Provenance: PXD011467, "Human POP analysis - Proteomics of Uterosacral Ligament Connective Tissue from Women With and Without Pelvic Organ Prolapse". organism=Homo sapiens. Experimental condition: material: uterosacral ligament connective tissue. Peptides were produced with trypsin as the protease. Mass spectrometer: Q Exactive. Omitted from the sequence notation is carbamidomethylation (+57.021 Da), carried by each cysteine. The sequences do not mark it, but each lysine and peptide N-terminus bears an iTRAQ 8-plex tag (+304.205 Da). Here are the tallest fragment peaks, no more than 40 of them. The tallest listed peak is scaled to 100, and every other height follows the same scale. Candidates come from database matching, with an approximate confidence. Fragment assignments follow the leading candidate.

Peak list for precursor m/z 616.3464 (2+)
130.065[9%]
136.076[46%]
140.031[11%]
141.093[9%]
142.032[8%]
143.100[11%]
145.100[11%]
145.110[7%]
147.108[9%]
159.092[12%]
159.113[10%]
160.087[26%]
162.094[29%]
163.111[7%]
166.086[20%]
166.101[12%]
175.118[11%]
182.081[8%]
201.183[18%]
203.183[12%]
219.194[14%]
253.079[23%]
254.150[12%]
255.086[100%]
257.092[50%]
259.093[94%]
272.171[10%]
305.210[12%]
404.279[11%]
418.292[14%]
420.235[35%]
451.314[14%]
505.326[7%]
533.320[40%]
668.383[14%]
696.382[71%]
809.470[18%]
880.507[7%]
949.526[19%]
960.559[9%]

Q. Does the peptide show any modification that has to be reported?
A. The answer is no.

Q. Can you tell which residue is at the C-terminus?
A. Phenylalanine, F.

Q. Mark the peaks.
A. 166.086 is y1+; 420.235 is b1+; 533.320 is b2+; 696.382 is b3+; 809.470 is b4+; 880.507 is b5+; 949.526 is b6-H2O+; 505.326 is a2+; 668.383 is a3+; 136.076 is imm(Y); 305.210 is cleaved tag

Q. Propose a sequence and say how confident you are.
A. DLYLASVF (confidence 0.99)

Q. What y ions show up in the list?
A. y1.